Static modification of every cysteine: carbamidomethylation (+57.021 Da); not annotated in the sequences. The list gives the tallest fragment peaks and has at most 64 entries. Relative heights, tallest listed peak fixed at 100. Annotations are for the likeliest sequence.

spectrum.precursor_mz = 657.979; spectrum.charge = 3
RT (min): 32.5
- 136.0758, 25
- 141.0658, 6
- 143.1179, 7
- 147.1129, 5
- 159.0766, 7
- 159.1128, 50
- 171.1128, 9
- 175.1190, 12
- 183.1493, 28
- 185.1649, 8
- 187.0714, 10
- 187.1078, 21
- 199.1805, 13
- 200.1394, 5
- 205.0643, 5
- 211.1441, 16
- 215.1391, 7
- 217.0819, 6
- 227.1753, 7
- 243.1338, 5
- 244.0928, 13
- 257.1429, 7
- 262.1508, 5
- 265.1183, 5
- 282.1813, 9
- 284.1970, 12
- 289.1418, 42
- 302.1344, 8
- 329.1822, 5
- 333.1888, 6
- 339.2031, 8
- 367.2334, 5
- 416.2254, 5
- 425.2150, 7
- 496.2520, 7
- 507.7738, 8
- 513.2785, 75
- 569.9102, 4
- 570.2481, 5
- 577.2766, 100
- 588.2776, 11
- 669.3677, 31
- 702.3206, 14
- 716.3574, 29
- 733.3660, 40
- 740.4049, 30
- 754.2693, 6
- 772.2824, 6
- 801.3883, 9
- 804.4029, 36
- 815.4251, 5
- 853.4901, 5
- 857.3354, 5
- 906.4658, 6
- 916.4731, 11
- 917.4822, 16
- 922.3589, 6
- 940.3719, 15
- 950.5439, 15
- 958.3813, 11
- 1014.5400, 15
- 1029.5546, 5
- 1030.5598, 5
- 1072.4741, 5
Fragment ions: 175.1190 y1, 333.1888 y3, 577.2766 y5, 289.1418 y5++, 733.3660 y7, 804.4029 y8, 917.4822 y9, 1014.5400 y10, 507.7738 y10++, 187.1078 b2, 302.1344 b3, 857.3354 b8, 958.3813 b9, 416.2254 y4-CH4SO, 513.2785 y5-CH4SO, 257.1429 y5-CH4SO++, 669.3677 y7-CH4SO, 740.4049 y8-CH4SO, 853.4901 y9-CH4SO, 950.5439 y10-CH4SO, 940.3719 b9-H2O, 159.1128 a2, 141.0658 internal-GT-H2O, 159.0766 internal-GT, 183.1493 internal-PL-CO, 205.0643 internal-M(+15.99)G, 211.1441 internal-PL, 217.0819 internal-DT, 265.1183 internal-YT, 282.1813 internal-PLA, 339.2031 internal-PLAG, 136.0758 immonium Y
Peptide matches:
- SVDTSM(+15.99)GYTPLAGVPM(+15.99)GTR [high, 99%]
Mods: oxidation on M6 and oxidation on M16; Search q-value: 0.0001; Organism: Thermoclostridium stercorarium

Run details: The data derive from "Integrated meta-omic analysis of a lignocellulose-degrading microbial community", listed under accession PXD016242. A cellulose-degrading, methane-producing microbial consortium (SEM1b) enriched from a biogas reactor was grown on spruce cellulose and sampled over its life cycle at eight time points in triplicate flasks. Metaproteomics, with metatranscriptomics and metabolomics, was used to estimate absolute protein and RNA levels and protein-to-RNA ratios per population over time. Recorded for this sample: organism: SEM1b microbial consortium (Ruminiclostridium thermocellum, Coprothermobacter proteolyticus, Methanothermobacter thermautotrophicus and others); material: cells from culture; medium: spruce cellulose medium; time: 23 h. Digest: trypsin. Spectra were acquired by HCD fragmentation; the instrument was Q Exactive.